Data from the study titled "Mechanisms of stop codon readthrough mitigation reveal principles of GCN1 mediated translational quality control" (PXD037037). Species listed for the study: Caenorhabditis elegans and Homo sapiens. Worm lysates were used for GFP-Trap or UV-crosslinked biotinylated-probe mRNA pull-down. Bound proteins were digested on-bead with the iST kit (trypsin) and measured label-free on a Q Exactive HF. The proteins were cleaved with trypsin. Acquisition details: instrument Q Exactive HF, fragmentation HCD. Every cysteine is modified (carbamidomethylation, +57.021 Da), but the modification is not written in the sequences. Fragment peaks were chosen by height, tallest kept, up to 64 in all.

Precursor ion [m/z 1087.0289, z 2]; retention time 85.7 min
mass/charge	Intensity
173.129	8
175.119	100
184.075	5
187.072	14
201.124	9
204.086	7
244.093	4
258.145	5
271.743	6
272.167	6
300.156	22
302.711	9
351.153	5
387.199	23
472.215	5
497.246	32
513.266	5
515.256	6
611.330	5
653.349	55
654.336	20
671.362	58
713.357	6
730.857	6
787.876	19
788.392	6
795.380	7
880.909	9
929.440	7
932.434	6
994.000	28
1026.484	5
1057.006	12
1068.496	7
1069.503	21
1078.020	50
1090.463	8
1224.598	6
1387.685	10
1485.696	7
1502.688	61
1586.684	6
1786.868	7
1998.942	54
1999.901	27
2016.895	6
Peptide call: GEIIGENVQFHYDQRPDR
Confidence: very high, 99%
Other contenders: none in contention
Chemical formula: C94H141N29O31 | Monoisotopic mass: 2172.0348 Da | Error: +3.9 ppm | Explained intensity: 77% | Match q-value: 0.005 | Precursor neutral mass: 2172.043 Da
Fragment ions: 175.119 y1, 187.072 b2, 244.093 internal-EN, 300.156 b3, 387.199 y3, 497.246 internal-DQRP, 653.349 y5-H2O, 654.336 y5-NH3, 671.362 y5, 713.357 b7, 730.857 y11²⁺, 787.876 y12²⁺, 795.380 b8-NH3, 880.909 y14²⁺, 932.434 y7-NH3, 994.000 y16²⁺, 1068.496 y8-H2O, 1078.020 parent-H2O²⁺, 1224.598 b11, 1387.685 b12, 1502.688 b13, 1786.868 b15, 1998.942 b17